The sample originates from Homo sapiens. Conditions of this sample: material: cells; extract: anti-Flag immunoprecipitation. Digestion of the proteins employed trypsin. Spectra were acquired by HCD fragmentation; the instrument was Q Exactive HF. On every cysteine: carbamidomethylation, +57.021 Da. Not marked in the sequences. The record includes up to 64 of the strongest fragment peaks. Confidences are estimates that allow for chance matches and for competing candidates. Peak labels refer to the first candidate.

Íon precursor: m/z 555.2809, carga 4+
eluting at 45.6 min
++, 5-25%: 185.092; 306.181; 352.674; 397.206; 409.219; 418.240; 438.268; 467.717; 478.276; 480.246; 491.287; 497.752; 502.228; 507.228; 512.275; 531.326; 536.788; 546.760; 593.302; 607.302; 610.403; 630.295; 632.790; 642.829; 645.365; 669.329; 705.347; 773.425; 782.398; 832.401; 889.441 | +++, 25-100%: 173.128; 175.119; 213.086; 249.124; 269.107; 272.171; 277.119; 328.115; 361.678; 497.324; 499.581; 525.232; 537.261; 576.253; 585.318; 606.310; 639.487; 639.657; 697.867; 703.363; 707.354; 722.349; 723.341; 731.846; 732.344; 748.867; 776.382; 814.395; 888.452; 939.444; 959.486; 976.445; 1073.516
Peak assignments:
| m/z | ion |
|---|---|
| 175.119 | y1 +R |
| 418.240 | y3 +KD |
| 531.326 | y4 +I |
| 645.365 | y5 +N |
| 773.425 | y6 +Q |
| 888.452 | y7 +D |
| 959.486 | y8 +A |
| 480.246 | y8++ |
| 536.788 | y9++ +L |
| 585.318 | y10++ +P |
| 642.829 | y11++ +D |
| 748.867 | y13++ +PD |
| 499.581 | y13+++ |
| 409.219 | b3 +HE[Methyl]K |
| 722.349 | b6 +PTD |
| 361.678 | b6++ |
| 467.717 | b8++ +PD |
| 525.232 | b9++ +D |
| 630.295 | b11++ +PL |
| 723.341 | b13++ +AD |
| 352.674 | b6-H2O++ |
| 328.115 | internal-DPD |
| 397.206 | internal-DPLA |
Candidates:
- HE[Methyl]KPTDPDDPLADQNIKDR 0.40
- HEK[Methyl]PTDPDDPLADQNIKDR 0.30
- HEKPTD[Methyl]PDDPLADQNIKDR 0.15
The peaks do not settle the modification site.
Source protein: Pre-mRNA-splicing factor RBM22 (RBM22, Q9NW64) | Protein positions: 183-201